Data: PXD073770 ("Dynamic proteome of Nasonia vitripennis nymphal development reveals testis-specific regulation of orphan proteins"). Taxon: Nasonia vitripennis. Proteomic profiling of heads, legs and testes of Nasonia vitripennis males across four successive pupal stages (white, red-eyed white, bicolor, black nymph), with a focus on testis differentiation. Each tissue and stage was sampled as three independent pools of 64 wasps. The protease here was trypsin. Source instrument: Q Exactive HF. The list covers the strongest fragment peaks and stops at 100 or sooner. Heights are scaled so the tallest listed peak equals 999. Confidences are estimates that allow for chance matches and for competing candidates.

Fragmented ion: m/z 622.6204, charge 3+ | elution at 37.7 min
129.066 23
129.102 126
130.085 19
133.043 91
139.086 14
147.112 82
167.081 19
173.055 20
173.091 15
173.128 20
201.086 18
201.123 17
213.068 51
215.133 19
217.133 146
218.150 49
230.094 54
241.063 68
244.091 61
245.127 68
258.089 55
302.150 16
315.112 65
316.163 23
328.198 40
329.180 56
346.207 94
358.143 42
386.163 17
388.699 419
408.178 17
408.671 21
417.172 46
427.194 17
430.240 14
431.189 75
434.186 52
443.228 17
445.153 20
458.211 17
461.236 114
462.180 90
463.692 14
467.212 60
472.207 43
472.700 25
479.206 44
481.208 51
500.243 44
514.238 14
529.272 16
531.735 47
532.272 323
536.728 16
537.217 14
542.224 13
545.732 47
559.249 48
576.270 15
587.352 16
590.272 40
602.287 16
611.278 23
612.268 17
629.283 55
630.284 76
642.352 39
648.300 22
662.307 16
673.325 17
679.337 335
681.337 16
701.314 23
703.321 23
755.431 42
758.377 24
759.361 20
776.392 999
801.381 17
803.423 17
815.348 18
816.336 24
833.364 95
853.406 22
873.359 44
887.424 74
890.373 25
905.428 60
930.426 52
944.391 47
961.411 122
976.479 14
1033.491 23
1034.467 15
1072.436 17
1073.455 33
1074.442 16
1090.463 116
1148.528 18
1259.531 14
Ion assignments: 129.066 is int(GA) | 129.102 is y1-H2O | 130.085 is y1-NH3 | 133.043 is a1 | 147.112 is y1 | 173.055 is int(DG) | 173.091 is int(AE-CO) | 201.086 is int(AE) | 201.123 is y2-NH3 | 217.133 is int(PF-CO) | 218.150 is y2 | 230.094 is a2 | 244.091 is int(QD) | 245.127 is int(PF) | 258.089 is b2 | 302.150 is int(PGF) | 315.112 is b3 | 316.163 is int(PFA) | 328.198 is y3-H2O | 329.180 is y3-NH3 | 346.207 is y3 | 386.163 is int(ADQA) | 388.699 is y7++ | 408.178 is b7-H2O++ | 408.671 is b7-NH3++ | 430.240 is int(PGFK) | 431.189 is int(PFAD) | 434.186 is a4 | 443.228 is y4-H2O | 461.236 is y4 | 462.180 is b4 | 472.207 is b9-H2O++ | 472.700 is b9-NH3++ | 481.208 is b9++ | 532.272 is y5 | 536.728 is b10-H2O++ | 537.217 is b10-NH3++ | 545.732 is b10++ | 559.249 is int(PFADQ) | 590.272 is b5 | 630.284 is y12-NH3++ | 662.307 is y6-NH3 | 673.325 is int(PGFKQD) | 679.337 is y6 | 701.314 is b6-NH3 | 703.321 is b13++ | 758.377 is y7-H2O | 759.361 is y7-NH3 | 776.392 is y7 | 815.348 is b7-H2O | 816.336 is b7-NH3 | 833.364 is b7 | 853.406 is y16++ | 873.359 is b8-NH3 | 887.424 is y8-H2O | 890.373 is b8 | 905.428 is y8 | 944.391 is b9-NH3 | 961.411 is b9 | 976.479 is y9 | 1033.491 is y10 | 1072.436 is b10-H2O | 1073.455 is b10-NH3 | 1090.463 is b10 | 1148.528 is y11 | 1259.531 is y12-NH3
Possible sequences:
1. C(+57.02)PGFKQDGAEPFADQAK, very high, 99%
Formula: C81H120N22O27S; Theoretical neutral mass: 1864.8414 Da; Precursor error: -1.1 ppm; Matched intensity: 84%; Backbone bonds with an ion: 16 of 16; Residues whose order the peaks leave open: none